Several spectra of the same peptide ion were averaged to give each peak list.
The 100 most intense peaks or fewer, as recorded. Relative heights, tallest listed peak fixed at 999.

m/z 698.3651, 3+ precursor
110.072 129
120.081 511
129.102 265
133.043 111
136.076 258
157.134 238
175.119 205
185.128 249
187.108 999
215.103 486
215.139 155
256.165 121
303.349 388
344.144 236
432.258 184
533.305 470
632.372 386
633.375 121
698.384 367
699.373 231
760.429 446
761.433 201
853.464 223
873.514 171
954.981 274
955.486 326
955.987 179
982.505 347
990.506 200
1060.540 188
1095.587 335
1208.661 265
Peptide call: LASELRNEFC(cam)IQVTGTVR
Chance of being right: 99%
Next best: nothing close
Molecular formula: C89H149N27O29S
Matched intensity: 48%
Cleavages seen: 9 of 17
Protein: Aspartate--tRNA ligase (aspS, P21889)
Residues: 59-76
Species: Escherichia coli
Stretches of unproven order: S3-F9, G15-V17
Annotated peaks: 120.081 [imm F] | 533.305 [y5+] | 760.429 [y7+] | 632.372 [y6+] | 955.486 [y16++ isotope] | 954.981 [y16++] | 185.128 [b2+] | 157.134 [a2+] | 175.119 [y1+] | 761.433 [y7+ isotope] | 990.506 [y17++] | 1060.540 [b9+] | 432.258 [y4+] | 955.987 [y16++ 2nd isotope] | 873.514 [y8+] | 633.375 [y6+ isotope] | 133.043 [imm C(cam)]

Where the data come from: The sample was obtained from Escherichia coli. Note that fragmentation was by HCD.